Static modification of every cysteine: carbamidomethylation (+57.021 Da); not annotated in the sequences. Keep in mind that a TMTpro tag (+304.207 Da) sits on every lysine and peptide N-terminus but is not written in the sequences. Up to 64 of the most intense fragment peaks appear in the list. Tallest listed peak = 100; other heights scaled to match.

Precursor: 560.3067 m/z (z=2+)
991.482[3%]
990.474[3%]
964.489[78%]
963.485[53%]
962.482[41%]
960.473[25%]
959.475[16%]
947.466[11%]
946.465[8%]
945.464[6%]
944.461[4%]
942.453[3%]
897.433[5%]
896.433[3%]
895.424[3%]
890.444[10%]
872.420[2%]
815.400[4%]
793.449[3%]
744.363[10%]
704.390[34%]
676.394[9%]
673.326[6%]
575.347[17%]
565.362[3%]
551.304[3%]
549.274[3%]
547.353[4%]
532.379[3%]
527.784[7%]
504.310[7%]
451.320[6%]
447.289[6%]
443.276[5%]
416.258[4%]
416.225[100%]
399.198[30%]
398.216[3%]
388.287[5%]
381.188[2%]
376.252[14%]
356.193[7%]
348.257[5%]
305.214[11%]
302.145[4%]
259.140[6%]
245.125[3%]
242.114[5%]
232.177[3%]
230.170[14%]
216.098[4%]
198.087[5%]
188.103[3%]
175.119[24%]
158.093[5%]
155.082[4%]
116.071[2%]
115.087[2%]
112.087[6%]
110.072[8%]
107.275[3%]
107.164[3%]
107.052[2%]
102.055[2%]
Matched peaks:
m/z 175.12: y1 +R
m/z 416.23: y4 +PGS
m/z 673.33: y7 +GAE
m/z 744.36: y8 +A
m/z 376.25: b1 +A
m/z 447.29: b2 +A
m/z 504.31: b3 +G
m/z 575.35: b4 +A
m/z 704.39: b5 +E
m/z 158.09: y1-NH3
m/z 245.13: y2-NH3
m/z 302.15: y3-NH3
m/z 398.22: y4-H2O
m/z 399.20: y4-NH3
m/z 348.26: a1
m/z 547.35: a4
m/z 676.39: a5
m/z 551.30: precursor-H2O^2
m/z 242.11: int. PGS
m/z 102.06: imm E
m/z 112.09: imm R-NH3
m/z 305.21: whole tag
Likeliest peptide: AAGAEPGSR (prob. 0.99)
Modified residues: only the fixed ones | Molecular formula: C40[13C]7H79N13[15N]2O16 | Precursor mass error: -1.5 ppm | Intensity explained: 44% | Order not fixed by the main ion series: P6-S8

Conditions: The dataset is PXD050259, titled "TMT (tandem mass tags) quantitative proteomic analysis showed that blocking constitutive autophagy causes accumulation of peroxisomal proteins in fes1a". The sample was sourced from Arabidopsis thaliana. The digest was prepared with trypsin. Fragmentation was carried out by HCD, with Q Exactive HF as the instrument.